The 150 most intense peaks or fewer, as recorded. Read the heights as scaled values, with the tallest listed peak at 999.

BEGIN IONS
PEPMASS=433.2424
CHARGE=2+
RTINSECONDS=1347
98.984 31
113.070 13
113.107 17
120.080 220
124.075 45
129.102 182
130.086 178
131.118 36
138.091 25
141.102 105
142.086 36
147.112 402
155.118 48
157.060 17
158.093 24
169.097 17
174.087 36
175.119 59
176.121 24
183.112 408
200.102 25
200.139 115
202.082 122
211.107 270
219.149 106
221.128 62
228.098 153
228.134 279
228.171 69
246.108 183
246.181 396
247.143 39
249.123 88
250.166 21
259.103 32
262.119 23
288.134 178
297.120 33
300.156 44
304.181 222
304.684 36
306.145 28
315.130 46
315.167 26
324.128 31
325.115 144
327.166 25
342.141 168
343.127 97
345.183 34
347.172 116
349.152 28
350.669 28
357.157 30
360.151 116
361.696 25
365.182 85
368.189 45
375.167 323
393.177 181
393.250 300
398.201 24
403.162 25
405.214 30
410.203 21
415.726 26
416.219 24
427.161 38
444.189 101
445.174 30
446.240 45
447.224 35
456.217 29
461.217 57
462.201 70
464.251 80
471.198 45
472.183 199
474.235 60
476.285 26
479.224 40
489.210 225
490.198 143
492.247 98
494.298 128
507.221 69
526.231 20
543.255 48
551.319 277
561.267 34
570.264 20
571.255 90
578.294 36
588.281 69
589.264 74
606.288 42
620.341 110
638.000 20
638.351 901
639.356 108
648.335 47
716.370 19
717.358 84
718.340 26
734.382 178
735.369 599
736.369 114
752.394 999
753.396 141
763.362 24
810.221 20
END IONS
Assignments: y1 147.112; y2 246.181; y3 393.250; y4 494.298; y5 551.319; y6 638.351; y7 752.394; b2 228.134; b3 315.167; y1-H2O 129.102; y1-NH3 130.086; y2-H2O 228.171; y4-H2O 476.285; y6-H2O 620.341; y7-H2O 734.382; y7-NH3 735.369; y7-NH3²⁺ 368.189; b2-NH3 211.107; a2 200.139; int NS-CO 174.087; int NS 202.082; int FV-CO 219.149; int TF-CO 221.128; int SGT-H2O 228.098; int SGT 246.108; int FV 247.143; int TF 249.123; int NSG 259.103; int GTF-H2O 288.134; int GTF 306.145; int NSGT 360.151; int SGTF 393.177; int GTFV 405.214; imm. F 120.080; y6+i 639.356; y7-NH3+i 736.369; y7+i 753.396
Candidates:
1) INSGTFVK	very high, 99%
Modified residues: none
Molecular formula: C39H64N10O12
Calculated mass: 864.4705 Da
Matched intensity: 61%
Backbone bonds with an ion: 7 of 7
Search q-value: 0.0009
Order not fixed by the main ion series: none

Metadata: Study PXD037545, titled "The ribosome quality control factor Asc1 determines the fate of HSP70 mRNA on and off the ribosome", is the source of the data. Taxon: Saccharomyces cerevisiae. Sample details: strain: BY4741; material: cell lysate; genotype: Asc1-3xFLAG tagged; treatment: heat shock 42°C; time: 1 h; medium: YPD; extract: anti-FLAG immunoprecipitation. Enzymatic digestion was performed using trypsin. The instrument in this experiment was Orbitrap Fusion.